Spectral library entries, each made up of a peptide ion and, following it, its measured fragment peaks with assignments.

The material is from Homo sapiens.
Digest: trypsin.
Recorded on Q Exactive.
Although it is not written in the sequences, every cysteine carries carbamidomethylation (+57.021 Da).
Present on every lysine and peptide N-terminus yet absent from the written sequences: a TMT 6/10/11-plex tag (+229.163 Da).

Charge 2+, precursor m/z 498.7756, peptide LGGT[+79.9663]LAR
110.0708	3	?
112.0867	12	Imm-R-NH3
112.1116	3	?
113.0705	2	?
114.0661	8	?
115.0864	7	?
116.0704	10	?
124.1116	3	?
134.0759	2	?
139.0859	2	?
141.1383	4	?
157.1079	2	y1-H2O
157.1331	2	?
158.0922	25	y1-NH3
161.1403	2	?
167.0811	3	?
169.1332	7	?
173.1494	7	?
175.1187	65	y1
175.1559	4	?
186.1234	3	?
186.1526	8	?
188.1591	3	?
197.1280	3	?
198.0868	2	?
211.1185	2	?
226.1546	6	?
229.1291	10	y2-NH3
230.1698	71	tag ion
246.1559	9	y2
248.1802	2	?
254.1495	3	?
256.1400	2	?
256.6731	1	?
266.1490	2	?
283.1759	13	?
299.2174	14	?
311.1703	6	?
313.2146	57	?
315.2590	13	a1
339.2335	4	?
342.2114	2	y3-NH3
343.2535	15	b1
354.2126	2	?
359.2386	9	y3
367.2285	15	?
376.2749	8	?
382.2071	4	?
396.2607	2	?
400.2753	10	b2
425.2497	5	?
427.7719	7	?
429.3027	3	a3
436.7797	2	?
440.7816	3	?
442.2754	2	y4-H3PO4
449.7862	100	precursor-H3PO4 2+
457.2962	19	b3
458.7914	34	?
470.2745	2	?
470.3061	2	?
471.3047	2	?
474.3246	4	?
475.3074	2	?
482.2720	2	?
487.3072	4	?
505.3171	5	?
512.2936	2	?
512.3380	2	?
514.3214	4	?
514.3532	2	?
521.2836	2	?
530.3491	4	?
539.2948	5	?
539.3472	2	?
540.3332	34	b4-H3PO4
556.3189	23	y6-H3PO4
558.3442	10	?
574.3305	3	?
625.4220	35	?
643.4328	3	?
652.4321	2	?
653.4169	33	b5-H3PO4
669.4027	13	?
671.4289	6	?
687.4149	2	?
696.4597	4	?
699.4213	5	?
700.4184	5	?
708.4146	2	?
724.4657	8	?
726.4260	10	?
741.4405	20	?
742.4390	27	?
743.4490	42	?
744.4466	48	?
759.4537	4	?
760.4523	4	?
761.4597	7	?
762.4590	8	?
Match confidence: 99%